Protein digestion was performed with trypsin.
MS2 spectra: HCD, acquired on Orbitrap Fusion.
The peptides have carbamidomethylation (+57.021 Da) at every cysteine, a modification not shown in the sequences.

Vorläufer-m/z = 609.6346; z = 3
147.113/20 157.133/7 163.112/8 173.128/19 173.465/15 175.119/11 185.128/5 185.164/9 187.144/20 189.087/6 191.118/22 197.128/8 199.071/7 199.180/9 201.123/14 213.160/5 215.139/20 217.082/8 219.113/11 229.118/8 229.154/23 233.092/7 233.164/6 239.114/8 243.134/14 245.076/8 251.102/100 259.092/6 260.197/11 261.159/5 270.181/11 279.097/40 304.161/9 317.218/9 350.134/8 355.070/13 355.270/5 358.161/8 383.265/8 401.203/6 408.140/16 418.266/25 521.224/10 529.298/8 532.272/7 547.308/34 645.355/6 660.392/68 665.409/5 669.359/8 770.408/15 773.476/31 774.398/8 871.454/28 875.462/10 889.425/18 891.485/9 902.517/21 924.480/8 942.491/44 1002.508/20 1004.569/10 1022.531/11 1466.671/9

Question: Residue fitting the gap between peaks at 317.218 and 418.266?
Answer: The observed gap, 101.048, agrees with the residue mass of threonine (T), 101.048.

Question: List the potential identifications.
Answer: YDELSTSEEILETGIK
Conf.: 0.99

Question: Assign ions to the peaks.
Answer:
147.113,y1
260.197,y2
317.218,y3
418.266,y4
547.308,y5
660.392,y6
773.476,y7
902.517,y8
279.097,b2
408.140,b3
521.224,b4
201.123,y4-NH3 2+
529.298,y5-H2O
251.102,a2
189.087,int ST
199.071,int SE-H2O
215.139,int EL-CO
217.082,int SE
243.134,int EL
245.076,int DE
259.092,int EE
358.161,int DEL
401.203,int LETG

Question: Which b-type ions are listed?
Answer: b2, b3 and b4.

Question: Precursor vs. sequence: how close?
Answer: Calc. m/z 609.6350, error -0.7 ppm.

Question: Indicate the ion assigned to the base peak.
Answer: m/z 251.102 represents a2, namely the first 2 residues (YD), charge 1+, minus CO.